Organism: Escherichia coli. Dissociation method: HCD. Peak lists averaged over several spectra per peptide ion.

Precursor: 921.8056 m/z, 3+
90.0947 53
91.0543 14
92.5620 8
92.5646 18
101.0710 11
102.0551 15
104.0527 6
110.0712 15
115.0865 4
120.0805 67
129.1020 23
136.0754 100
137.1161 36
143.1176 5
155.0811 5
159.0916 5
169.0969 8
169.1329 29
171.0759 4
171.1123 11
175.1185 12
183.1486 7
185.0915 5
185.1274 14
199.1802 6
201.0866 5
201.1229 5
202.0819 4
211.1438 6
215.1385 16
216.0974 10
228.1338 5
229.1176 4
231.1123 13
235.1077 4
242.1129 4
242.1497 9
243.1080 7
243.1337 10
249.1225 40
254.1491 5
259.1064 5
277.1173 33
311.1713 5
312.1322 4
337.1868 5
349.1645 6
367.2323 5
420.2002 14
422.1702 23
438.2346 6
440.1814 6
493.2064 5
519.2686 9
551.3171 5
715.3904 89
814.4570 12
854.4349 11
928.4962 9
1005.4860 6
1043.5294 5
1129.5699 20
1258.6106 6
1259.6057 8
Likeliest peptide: EFYAPVGTTLLEALESNNVPVVAACR (confidence 0.90)
Calculated mass: 2762.3949 Da | Explained intensity: 63% | Bond coverage: 11 of 25 | Organism: Escherichia coli
Peaks accounted for: 102.0551 -> a1 | 120.0805 -> imm. F | 136.0754 -> imm. Y | 143.1176 -> VA-28 internal | 169.0969 -> AP internal | 171.1123 -> VA internal | 175.1185 -> y1 | 185.1274 -> AL internal | 201.0866 -> EA internal | 202.0819 -> SN internal | 215.1385 -> TL internal | 235.1077 -> YA internal | 242.1497 -> VAA internal | 243.1337 -> LE internal | 249.1225 -> a2 | 254.1491 -> PVG internal | 259.1064 -> b2-18 | 277.1173 -> b2 | 311.1713 -> NVP internal | 349.1645 -> y3 | 367.2323 -> PVVA internal | 420.2002 -> y4 | 422.1702 -> b3-18 | 440.1814 -> b3 | 493.2064 -> b4-18 | 519.2686 -> y5 | 715.3904 -> y7 | 814.4570 -> y8 | 928.4962 -> y9 | 1129.5699 -> y11 | 1258.6106 -> y12 | 1259.6057 -> y12 M+1